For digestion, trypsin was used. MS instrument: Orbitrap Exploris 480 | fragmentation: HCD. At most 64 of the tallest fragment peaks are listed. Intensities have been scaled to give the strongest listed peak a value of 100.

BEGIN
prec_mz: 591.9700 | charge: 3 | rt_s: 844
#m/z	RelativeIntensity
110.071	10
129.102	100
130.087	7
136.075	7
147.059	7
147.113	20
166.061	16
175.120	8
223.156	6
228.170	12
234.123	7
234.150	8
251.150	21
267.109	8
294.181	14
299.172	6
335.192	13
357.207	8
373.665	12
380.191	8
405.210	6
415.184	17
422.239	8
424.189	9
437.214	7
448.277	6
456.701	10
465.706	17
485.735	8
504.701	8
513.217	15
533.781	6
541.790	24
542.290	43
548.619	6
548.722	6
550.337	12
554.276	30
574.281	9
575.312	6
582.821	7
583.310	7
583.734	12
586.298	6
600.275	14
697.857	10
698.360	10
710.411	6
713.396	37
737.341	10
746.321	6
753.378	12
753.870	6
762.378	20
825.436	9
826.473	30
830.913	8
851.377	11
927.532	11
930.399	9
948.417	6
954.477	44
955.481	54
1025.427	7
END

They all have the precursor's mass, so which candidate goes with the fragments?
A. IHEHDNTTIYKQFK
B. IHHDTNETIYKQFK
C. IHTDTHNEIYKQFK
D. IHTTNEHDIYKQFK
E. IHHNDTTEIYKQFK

Answer: A

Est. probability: 0.99
Fragment annotation:
110.071  H immonium
129.102  y1-H2O
130.087  y1-NH3
136.075  Y immonium
147.113  y1
223.156  a2
251.150  b2
294.181  y2
357.207  y5++
373.665  b6++
380.191  b3
405.210  y3-NH3
415.184  b7-H2O++
422.239  y3
424.189  b7++
465.706  b8-H2O++
550.337  y4
554.276  y13+++
586.298  precursor-NH3+++
697.857  y11++
698.360  y11++ iso1
713.396  y5
746.321  b6
753.378  y12-H2O++
753.870  y12-NH3++
762.378  y12++
826.473  y6
830.913  y13++
927.532  y7
930.399  b8-H2O
948.417  b8
Probable co-eluting peptide: VKEDYVITSK, charge 2, m/z 591.33; its peaks: b2 228.170, y3 335.192, y4 448.277, y6 710.411, y7 825.436, y8 954.477